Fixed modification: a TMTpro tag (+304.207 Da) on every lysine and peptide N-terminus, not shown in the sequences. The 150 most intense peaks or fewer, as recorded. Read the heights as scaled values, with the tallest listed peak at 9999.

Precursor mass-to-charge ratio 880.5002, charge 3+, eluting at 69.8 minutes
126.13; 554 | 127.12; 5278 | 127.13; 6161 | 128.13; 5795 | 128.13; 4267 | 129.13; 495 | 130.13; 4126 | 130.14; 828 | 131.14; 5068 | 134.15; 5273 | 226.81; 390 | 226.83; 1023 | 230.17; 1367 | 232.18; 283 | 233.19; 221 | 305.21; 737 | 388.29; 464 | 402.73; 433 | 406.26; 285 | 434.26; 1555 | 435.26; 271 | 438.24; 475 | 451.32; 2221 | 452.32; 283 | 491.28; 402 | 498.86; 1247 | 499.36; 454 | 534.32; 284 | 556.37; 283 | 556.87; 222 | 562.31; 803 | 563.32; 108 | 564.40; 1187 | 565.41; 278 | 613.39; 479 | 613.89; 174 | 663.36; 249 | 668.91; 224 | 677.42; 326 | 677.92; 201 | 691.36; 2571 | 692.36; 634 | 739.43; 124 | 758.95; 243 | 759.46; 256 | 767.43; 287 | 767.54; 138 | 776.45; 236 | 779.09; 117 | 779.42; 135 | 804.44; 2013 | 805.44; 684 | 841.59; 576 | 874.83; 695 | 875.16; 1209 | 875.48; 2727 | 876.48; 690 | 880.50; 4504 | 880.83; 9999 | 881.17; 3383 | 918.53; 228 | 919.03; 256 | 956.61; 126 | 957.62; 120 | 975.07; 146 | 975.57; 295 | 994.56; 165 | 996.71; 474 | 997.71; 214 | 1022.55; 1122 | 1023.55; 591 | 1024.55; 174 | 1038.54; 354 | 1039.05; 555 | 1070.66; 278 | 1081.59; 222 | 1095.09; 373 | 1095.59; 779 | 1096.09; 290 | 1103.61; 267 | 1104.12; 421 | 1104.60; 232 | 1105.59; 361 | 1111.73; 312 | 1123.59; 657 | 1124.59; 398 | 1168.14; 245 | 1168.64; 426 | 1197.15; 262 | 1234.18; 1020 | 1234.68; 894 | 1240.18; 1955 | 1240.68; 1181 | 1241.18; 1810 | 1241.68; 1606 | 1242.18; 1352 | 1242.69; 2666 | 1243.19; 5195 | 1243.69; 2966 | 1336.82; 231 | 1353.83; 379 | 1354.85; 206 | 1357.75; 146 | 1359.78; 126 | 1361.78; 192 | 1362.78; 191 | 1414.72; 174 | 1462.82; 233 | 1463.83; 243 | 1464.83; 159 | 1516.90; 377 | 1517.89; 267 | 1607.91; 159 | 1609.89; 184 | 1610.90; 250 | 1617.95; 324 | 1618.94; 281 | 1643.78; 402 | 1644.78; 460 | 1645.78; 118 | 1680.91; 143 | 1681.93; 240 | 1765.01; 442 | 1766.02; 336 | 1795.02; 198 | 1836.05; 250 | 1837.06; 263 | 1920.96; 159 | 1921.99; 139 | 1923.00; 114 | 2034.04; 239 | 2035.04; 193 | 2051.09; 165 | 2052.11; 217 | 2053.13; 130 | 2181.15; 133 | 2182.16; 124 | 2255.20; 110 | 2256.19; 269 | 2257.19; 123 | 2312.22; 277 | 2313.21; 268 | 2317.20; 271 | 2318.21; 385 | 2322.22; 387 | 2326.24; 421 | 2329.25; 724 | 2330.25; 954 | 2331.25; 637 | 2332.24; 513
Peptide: EGAELAFTYQNDKLK
How sure: 0.99
Modified residues: only the fixed ones
Formula: C101[13C]21H194N22[15N]6O35
Calculated mass: 2638.4788 Da
Precursor mass error: -0.0 ppm
Share of listed intensity explained: 71%
Cleavages seen: 14 of 14
Fragment matches: 126.13 -> tag reporter | 127.12 -> tag reporter | 127.13 -> tag reporter | 128.13 -> tag reporter | 128.13 -> tag reporter | 129.13 -> tag reporter | 130.13 -> tag reporter | 130.14 -> tag reporter | 131.14 -> tag reporter | 134.15 -> tag reporter | 305.21 -> tag ion | 406.26 -> a1 | 434.26 -> b1 | 435.26 -> b1 M+1 | 451.32 -> y1 | 452.32 -> y1 M+1 | 491.28 -> b2 | 498.86 -> y3^2+ | 499.36 -> y3^2+ M+1 | 534.32 -> a3 | 556.37 -> y4^2+ | 556.87 -> y4^2+ M+1 | 562.31 -> b3 | 563.32 -> b3 M+1 | 564.40 -> y2 | 565.41 -> y2 M+1 | 613.39 -> y5^2+ | 613.89 -> y5^2+ M+1 | 663.36 -> a4 | 668.91 -> y6-NH3^2+ | 677.42 -> y6^2+ | 677.92 -> y6^2+ M+1 | 691.36 -> b4 | 692.36 -> b4 M+1 | 758.95 -> y7^2+ | 759.46 -> y7^2+ M+1 | 776.45 -> a5 | 804.44 -> b5 | 805.44 -> b5 M+1 | 874.83 -> precursor-NH3^3+ | 875.16 -> precursor-NH3^3+ M+1 | 875.48 -> b6 | 876.48 -> b6 M+1 | 880.50 -> precursor^3+ | 880.83 -> precursor^3+ M+1 | 881.17 -> precursor^3+ M+2 | 918.53 -> y10^2+ | 919.03 -> y10^2+ M+1 | 975.07 -> y11^2+ | 975.57 -> y11^2+ M+1 | 994.56 -> a7 | 996.71 -> y3 | 997.71 -> y3 M+1 | 1022.55 -> b7 | 1023.55 -> b7 M+1 | 1024.55 -> b7 M+2 | 1038.54 -> b13^2+ | 1039.05 -> b13^2+ M+1 | 1095.09 -> b14^2+ | 1095.59 -> a8 | 1103.61 -> y14^2+ | 1104.12 -> y14^2+ M+1 | 1105.59 -> b8-H2O | 1111.73 -> y4 | 1123.59 -> b8 | 1124.59 -> b8 M+1 | 1336.82 -> y6-NH3 | 1353.83 -> y6 | 1354.85 -> y6 M+1 | 1414.72 -> b10 | 1516.90 -> y7 | 1617.95 -> y8 | 1618.94 -> y8 M+1 | 1643.78 -> b12 | 1644.78 -> b12 M+1 | 1645.78 -> b12 M+2 | 1765.01 -> y9 | 1766.02 -> y9 M+1 | 1836.05 -> y10 | 1837.06 -> y10 M+1

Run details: For digestion, trypsin was used. The instrument used was Orbitrap Fusion Lumos.